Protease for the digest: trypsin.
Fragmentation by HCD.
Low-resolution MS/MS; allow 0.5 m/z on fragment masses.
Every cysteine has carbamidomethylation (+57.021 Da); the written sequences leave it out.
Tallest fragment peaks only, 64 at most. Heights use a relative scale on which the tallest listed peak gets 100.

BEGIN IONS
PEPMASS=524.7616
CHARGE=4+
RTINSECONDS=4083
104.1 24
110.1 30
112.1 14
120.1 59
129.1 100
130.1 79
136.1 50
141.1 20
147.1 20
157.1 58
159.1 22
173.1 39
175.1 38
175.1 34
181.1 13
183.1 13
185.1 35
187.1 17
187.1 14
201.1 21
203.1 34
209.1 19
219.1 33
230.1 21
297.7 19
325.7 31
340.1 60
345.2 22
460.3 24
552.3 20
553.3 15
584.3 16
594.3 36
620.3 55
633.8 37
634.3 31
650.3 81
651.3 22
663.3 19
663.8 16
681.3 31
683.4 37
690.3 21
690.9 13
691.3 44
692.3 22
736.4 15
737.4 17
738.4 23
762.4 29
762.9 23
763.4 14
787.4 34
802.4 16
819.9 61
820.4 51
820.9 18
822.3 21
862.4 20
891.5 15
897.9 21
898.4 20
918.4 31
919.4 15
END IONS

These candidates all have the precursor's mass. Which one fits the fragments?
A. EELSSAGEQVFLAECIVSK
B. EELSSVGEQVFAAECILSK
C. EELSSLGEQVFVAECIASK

EELSSVGEQVFAAECILSK, choice B.

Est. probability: 0.98
Peak annotations: 120.1 (imm(F)); 129.1 (y_1-H2O); 147.1 (y_1); 460.3 (y_4); 594.3 (b_11-H2O 2+); 620.3 (y_5); 633.8 (y_11 2+); 802.4 (y_7-H2O); 819.9 (y_15 2+); 820.4 (y_7); 891.5 (y_8)